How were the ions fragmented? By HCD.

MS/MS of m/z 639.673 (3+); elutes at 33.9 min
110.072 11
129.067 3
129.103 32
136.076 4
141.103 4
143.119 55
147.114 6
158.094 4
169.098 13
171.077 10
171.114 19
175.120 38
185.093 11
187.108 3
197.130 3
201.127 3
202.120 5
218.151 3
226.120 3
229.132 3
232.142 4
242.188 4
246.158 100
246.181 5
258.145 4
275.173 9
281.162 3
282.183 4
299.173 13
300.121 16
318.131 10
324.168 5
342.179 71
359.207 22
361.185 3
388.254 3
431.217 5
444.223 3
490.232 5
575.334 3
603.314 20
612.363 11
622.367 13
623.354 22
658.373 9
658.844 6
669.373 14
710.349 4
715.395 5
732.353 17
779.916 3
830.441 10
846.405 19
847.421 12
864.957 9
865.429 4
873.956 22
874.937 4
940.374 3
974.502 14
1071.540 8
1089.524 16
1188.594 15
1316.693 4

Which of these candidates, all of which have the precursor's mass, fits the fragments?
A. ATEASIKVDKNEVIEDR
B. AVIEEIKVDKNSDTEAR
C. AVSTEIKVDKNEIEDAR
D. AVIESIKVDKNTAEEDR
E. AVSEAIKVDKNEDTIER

The peptide is AVSTEIKVDKNEIEDAR (C). Series b and y, matched ions: 1 for A, 4 for B, 18 for C, 3 for D and 5 for E.

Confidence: 0.99
Peak annotations:
* 143.119 = a2
* 158.094 = y1-NH3
* 169.098 = int(VS-H2O)
* 171.114 = b2
* 175.120 = y1
* 187.108 = int(VS)
* 229.132 = y2-NH3
* 242.188 = int(IK)
* 246.158 = y2
* 258.145 = b3
* 300.121 = int(STE-H2O)
* 318.131 = int(STE)
* 361.185 = y3
* 431.217 = int(STEI)
* 490.232 = y4
* 603.314 = y5
* 658.844 = y11(2+)
* 715.395 = y12(2+)
* 732.353 = y6
* 779.916 = y13(2+)
* 830.441 = y14(2+)
* 846.405 = y7
* 864.957 = y15-H2O(2+)
* 865.429 = y15-NH3(2+)
* 873.956 = y15(2+)
* 974.502 = y8
* 1089.524 = y9
* 1188.594 = y10
* 1316.693 = y11